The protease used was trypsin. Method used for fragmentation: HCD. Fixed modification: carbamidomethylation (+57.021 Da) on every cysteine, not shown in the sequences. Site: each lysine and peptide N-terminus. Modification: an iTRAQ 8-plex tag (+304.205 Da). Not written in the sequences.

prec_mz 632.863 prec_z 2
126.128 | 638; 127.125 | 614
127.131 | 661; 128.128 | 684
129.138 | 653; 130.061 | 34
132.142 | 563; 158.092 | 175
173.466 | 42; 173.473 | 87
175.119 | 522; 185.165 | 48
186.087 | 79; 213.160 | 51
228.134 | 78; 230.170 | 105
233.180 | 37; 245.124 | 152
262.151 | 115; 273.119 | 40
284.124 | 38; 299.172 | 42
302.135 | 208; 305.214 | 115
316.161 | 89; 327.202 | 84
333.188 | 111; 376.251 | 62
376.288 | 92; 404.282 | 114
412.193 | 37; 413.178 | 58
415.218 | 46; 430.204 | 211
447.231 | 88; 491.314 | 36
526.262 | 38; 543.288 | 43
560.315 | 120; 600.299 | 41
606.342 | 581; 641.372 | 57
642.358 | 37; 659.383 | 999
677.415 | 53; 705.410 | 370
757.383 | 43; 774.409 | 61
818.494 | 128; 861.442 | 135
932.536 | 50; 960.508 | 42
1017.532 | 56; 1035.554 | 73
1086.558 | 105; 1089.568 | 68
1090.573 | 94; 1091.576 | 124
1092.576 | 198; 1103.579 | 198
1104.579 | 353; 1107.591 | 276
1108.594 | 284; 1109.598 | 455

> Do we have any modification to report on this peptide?
No reportable modification.

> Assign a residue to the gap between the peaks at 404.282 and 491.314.
Gap of 87.032 observed, consistent with residue mass 87.032 for serine (S).

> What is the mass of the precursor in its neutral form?
Evaluating 2 × (m/z − 1.00728) gives 1263.711 Da.

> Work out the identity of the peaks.
158.092 [y1-NH3] | 175.119 [y1] | 245.124 [y2-NH3] | 262.151 [y2] | 273.119 [NAS internal] | 284.124 [SDV-H2O internal] | 299.172 [LNA internal] | 302.135 [SDV internal] | 305.214 [intact tag] | 316.161 [y3-NH3] | 327.202 [VLN internal] | 333.188 [y3] | 376.288 [a1] | 404.282 [b1] | 415.218 [SDVL internal] | 430.204 [y4-NH3] | 447.231 [y4] | 491.314 [b2] | 543.288 [y5-NH3] | 560.315 [y5] | 606.342 [b3] | 641.372 [y6-H2O] | 642.358 [y6-NH3] | 659.383 [y6] | 677.415 [a4] | 705.410 [b4] | 757.383 [y7-NH3] | 774.409 [y7] | 818.494 [b5] | 861.442 [y8] | 932.536 [b6]

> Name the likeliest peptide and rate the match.
VSDVLNASR [0.99]